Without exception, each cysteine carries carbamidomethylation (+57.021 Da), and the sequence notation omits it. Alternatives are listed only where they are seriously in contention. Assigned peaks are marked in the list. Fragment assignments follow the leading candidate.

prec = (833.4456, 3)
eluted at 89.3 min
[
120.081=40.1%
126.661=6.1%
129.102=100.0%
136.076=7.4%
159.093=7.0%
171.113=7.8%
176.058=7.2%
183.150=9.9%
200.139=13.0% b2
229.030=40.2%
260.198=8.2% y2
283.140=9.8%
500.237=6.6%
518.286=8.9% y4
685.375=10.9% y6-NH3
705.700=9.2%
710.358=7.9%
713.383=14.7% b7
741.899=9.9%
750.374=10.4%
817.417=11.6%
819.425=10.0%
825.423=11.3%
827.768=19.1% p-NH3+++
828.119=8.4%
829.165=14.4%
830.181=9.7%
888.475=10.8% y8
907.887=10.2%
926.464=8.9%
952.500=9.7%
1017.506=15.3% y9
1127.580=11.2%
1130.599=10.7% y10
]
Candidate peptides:
- KAVEDGIKVADLELEEGLAEEKL - 90%
Modifications: none
Molecular formula: C109H184N26O40
Theoretical neutral mass: 2497.3163 Da
Error: -0.5 ppm
Intensity explained: 22%
Backbone bonds with an ion: 7 of 22
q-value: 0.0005
Precursor neutral mass: 2497.315 Da

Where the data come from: The material is from Homo sapiens. The sample: material: frontal cortex; clinical group: Alzheimer's disease. The peptides come from proteins digested with Lys-N. Fragment spectra were generated by HCD and measured on Orbitrap Eclipse.